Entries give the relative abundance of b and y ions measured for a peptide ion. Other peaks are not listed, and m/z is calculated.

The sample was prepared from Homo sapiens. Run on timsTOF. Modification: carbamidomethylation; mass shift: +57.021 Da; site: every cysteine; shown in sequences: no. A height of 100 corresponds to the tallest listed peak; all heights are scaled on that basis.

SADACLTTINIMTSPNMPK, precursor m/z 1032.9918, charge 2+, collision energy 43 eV
* (1447.728 100) [y13]
* (586.302 97) [y5]
* (505.171 88) [b5]
* (774.381 88) [y7]
* (345.140 77) [b4]
* (673.334 76) [y6]
* (618.255 70) [b6]
* (905.422 56) [y8]
* (719.303 54) [b7]
* (1346.681 51) [y12]
* (1047.478 49) [b10]
* (1245.633 37) [y11]
* (1132.549 36) [y10]
* (1160.562 34) [b11]
* (1018.506 27) [y9]

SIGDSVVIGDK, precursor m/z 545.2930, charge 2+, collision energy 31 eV
* (889.463 100) [y9]
* (832.441 27) [y8]
* (432.245 23) [y4]
* (373.172 12) [b4]
* (717.414 12) [y7]
* (262.140 11) [y2]
* (460.204 11) [b5]
* (319.161 10) [y3]
* (658.341 8) [b7]
* (771.425 7) [b8]
* (258.145 7) [b3]
* (630.382 7) [y6]
* (1002.547 7) [y10]
* (531.314 6) [y5]

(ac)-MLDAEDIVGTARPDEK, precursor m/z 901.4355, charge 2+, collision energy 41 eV
* (830.360 100) [b7]
* (717.276 74) [b6]
* (473.206 73) [b4]
* (972.511 71) [y9]
* (602.249 59) [b5]
* (873.442 59) [y8]
* (276.155 57) [y2]
* (402.169 57) [b3]
* (488.235 50) [y4]
* (1200.622 45) [y11]
* (1085.595 39) [y10]
* (986.450 36) [b9]
* (1515.729 33) [y14]

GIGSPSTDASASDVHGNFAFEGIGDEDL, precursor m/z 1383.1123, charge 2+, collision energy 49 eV
* (1383.606 100) [y13]
* (715.326 53) [b8]
* (1382.618 40) [b15]
* (873.395 33) [b10]
* (718.325 31) [y7]
* (1146.491 25) [b13]

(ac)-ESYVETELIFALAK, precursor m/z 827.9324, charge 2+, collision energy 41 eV
* (1005.598 100) [y9]
* (422.156 95) [b3]
* (775.508 91) [y7]
* (662.424 85) [y6]
* (521.224 75) [b4]
* (1134.641 67) [y10]
* (549.340 61) [y5]
* (880.357 50) [b7]
* (904.550 44) [y8]
* (331.234 42) [y3]
* (1233.709 40) [y11]
* (1106.525 36) [b9]
* (259.092 35) [b2]
* (751.314 33) [b6]
* (650.267 32) [b5]
* (218.150 31) [y2]
* (993.441 26) [b8]
* (1396.772 25) [y12]
* (402.271 17) [y4]
* (1253.594 16) [b10]

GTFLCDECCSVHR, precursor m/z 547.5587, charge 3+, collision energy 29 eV
* (611.724 100) [y9++]
* (658.309 53) [y5]
* (668.266 37) [y10++]
* (741.800 32) [y11++]
* (733.779 31) [b12++]
* (306.145 30) [b3]
* (474.195 28) [y7++]
* (312.178 24) [y2]
* (531.708 20) [y8++]
* (818.340 20) [y6]
* (1062.409 18) [y8]
* (329.658 18) [y5++]
* (498.278 18) [y4]
* (411.246 17) [y3]
* (947.382 13) [y7]
* (419.229 12) [b4]
* (1335.524 12) [y10]
* (694.286 11) [b6]
* (579.260 10) [b5]
* (1222.440 9) [y9]

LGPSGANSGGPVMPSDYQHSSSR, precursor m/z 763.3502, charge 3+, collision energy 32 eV
* (582.257 100) [y10++]
* (432.702 72) [y7++]
* (490.215 71) [y8++]
* (903.397 64) [y17++]
* (745.838 63) [y13++]
* (573.274 58) [y5]
* (355.198 55) [b4]
* (938.916 54) [y18++]
* (846.376 50) [y16++]
* (1010.943 49) [y20++]
* (967.427 47) [y19++]
* (1066.455 47) [y9]
* (483.256 43) [b6]
* (597.299 42) [b7]
* (802.860 41) [y15++]
* (684.331 36) [b8]
* (436.215 32) [y4]
* (1163.508 31) [y10]
* (647.778 29) [y11++]
* (864.396 29) [y7]
* (701.333 29) [y6]
* (1125.536 29) [b13]
* (741.353 27) [b9]
* (1393.616 27) [y12]
* (1087.980 26) [y22++]
* (798.374 25) [b10]
* (994.495 22) [b12]
* (979.423 20) [y8]

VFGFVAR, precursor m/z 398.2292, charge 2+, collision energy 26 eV
* (696.383 100) [y6]
* (345.224 78) [y3]
* (549.314 66) [y5]
* (550.302 42) [b5]
* (492.293 39) [y4]